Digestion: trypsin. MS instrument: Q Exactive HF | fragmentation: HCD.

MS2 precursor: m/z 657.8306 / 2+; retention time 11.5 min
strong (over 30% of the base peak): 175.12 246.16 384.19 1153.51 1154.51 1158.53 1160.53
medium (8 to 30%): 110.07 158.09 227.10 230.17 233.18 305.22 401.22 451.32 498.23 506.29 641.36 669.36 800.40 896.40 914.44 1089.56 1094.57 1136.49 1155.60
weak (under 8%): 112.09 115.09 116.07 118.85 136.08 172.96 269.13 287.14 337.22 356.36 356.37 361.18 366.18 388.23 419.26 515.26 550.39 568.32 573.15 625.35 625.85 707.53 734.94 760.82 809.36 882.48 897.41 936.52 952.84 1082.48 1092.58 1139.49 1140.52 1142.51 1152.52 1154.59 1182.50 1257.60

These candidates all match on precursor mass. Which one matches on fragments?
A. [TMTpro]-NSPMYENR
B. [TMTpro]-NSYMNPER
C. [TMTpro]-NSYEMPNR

The answer is B, [TMTpro]-NSYMNPER. Count of matched b and y ions: 6 for A, 10 for B and 7 for C.

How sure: 0.99
Fragment annotation:
112.09 → imm. R-NH3
136.08 → imm. Y
158.09 → y1-NH3
175.12 → y1
287.14 → y2-NH3
305.22 → intact tag
384.19 → y3-NH3
401.22 → y3
419.26 → b1
498.23 → y4-NH3
506.29 → b2
515.26 → y4
641.36 → a3
669.36 → b3
800.40 → b4
809.36 → y6
896.40 → y7
897.41 → b5-NH3
914.44 → b5